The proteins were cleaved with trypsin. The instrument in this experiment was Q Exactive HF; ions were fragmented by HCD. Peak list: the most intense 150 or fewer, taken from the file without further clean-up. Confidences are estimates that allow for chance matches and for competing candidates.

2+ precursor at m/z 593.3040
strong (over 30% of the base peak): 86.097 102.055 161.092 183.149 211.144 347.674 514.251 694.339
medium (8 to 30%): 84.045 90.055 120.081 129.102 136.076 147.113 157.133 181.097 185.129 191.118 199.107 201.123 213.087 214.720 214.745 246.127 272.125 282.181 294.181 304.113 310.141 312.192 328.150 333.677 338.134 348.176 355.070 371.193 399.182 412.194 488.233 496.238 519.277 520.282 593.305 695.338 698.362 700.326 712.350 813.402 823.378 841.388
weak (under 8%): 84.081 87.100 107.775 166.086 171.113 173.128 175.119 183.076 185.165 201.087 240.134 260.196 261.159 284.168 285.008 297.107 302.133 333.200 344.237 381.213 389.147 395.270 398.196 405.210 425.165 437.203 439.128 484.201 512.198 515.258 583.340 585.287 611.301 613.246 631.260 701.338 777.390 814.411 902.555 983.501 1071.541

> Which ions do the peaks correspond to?
* 90.06 = y1
* 161.09 = y2
* 488.23 = y5
* 185.13 = b2
* 282.18 = b3
* 395.27 = b4
* 583.34 = b6
* 698.36 = b7
* 272.13 = y3-H2O
* 157.13 = a2
* 593.31 = precursor++
* 294.18 = PIT-H2O internal
* 302.13 = TEA internal
* 304.11 = TSD internal
* 310.14 = PTE-H2O internal
* 312.19 = PIT internal
* 328.15 = PTE internal
* 514.25 = PITSD internal
* 611.30 = PITSDP internal
* 84.05 = E-H2O immonium
* 86.10 = L/I immonium
* 102.06 = E immonium
* 87.10 = L/I immonium iso1
* 515.26 = PITSD internal iso1

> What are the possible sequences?
LAPITSDPTEAA - 99%

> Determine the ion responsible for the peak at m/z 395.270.
mz=395.270; ion=b4; description=the first 4 residues (LAPI), charge 1+

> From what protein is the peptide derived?
Pyruvate kinase PKM (Pkm, P52480, Mus musculus), residues 401 to 412.

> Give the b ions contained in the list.
b2, b3, b4, b6 and b7.

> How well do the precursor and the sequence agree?
The m/z calculates to 593.3035, so the error is +0.8 ppm.